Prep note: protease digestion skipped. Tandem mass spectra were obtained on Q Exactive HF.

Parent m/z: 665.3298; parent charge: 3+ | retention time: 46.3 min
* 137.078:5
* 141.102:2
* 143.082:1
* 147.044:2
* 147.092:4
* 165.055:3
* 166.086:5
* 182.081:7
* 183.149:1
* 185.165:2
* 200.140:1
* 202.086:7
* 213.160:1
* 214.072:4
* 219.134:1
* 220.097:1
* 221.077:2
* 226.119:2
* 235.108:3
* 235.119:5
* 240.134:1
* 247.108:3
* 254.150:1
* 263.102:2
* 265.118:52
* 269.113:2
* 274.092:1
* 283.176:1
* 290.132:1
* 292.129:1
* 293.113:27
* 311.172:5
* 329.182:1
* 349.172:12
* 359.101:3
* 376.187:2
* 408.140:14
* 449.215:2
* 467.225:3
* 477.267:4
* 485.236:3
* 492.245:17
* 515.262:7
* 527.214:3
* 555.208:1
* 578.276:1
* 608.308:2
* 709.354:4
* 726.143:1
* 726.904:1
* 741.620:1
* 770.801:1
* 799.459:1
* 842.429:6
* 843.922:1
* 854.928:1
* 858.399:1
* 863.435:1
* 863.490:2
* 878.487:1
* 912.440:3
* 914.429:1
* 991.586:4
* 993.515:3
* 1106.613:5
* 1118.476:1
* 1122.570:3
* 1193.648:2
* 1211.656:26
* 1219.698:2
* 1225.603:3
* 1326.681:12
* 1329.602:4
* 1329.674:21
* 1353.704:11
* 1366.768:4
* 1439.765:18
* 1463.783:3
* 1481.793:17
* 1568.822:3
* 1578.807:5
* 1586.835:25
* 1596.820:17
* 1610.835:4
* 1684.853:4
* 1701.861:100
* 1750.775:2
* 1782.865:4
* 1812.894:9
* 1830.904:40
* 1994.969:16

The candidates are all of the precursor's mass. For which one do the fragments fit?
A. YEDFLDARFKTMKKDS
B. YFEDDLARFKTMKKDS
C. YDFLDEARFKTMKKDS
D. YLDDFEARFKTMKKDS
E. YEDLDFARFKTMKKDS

Result: A, YEDFLDARFKTMKKDS. Matches among the b and y ions: 14 for A, 10 for B, 8 for C, 7 for D and 11 for E.

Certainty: very high, 99%
Annotation: 166.086 is y(3)-H2O++, 221.077 is y(2), 235.108 is internal-DF-CO, 263.102 is internal-DF, 265.118 is a(2), 293.113 is b(2), 349.172 is y(3), 376.187 is internal-DFL, 408.140 is b(3), 477.267 is y(4), 527.214 is a(4), 555.208 is b(4), 608.308 is y(5), 709.354 is y(6), 842.429 is y(14)-H2O++, 1193.648 is y(10)-H2O, 1211.656 is y(10), 1326.681 is y(11), 1439.765 is y(12), 1568.822 is y(13)-H2O, 1586.835 is y(13), 1701.861 is y(14), 1812.894 is y(15)-H2O, 1830.904 is y(15)